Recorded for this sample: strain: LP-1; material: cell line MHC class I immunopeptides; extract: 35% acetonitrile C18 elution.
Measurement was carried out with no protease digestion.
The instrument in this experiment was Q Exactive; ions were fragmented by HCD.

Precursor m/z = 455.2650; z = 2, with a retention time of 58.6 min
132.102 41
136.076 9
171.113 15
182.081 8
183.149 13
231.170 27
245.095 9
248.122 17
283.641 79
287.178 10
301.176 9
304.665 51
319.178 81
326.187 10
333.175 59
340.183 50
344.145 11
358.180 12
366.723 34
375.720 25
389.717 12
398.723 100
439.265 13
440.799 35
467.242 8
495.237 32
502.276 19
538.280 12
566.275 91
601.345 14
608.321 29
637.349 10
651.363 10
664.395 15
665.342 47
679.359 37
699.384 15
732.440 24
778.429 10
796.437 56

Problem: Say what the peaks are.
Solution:
mz,ion
132.10,y(1) +L
231.17,y(2) +V
439.27,y(4) +HA
699.38,y(6) +M(+15.99)I
796.44,y(7) +P
398.72,y(7)++
358.18,b(3) +IPM(+15.99)
608.32,b(5) +IH
304.67,b(5)++
679.36,b(6) +A
340.18,b(6)++
778.43,b(7) +V
389.72,b(7)++
732.44,y(7)-CH4SO
366.72,y(7)-CH4SO++
183.15,a(2)
651.36,a(6)
171.11,internal AV
245.10,internal PM(+15.99)
495.24,internal PM(+15.99)IH
566.28,internal PM(+15.99)IHA
665.34,internal PM(+15.99)IHAV

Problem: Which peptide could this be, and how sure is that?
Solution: IPM(+15.99)IHAVL
Confidence: almost certain
Other contenders: none

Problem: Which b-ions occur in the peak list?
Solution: b3, b5, b6 and b7.

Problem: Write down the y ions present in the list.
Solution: y1, y2, y4, y6 and y7.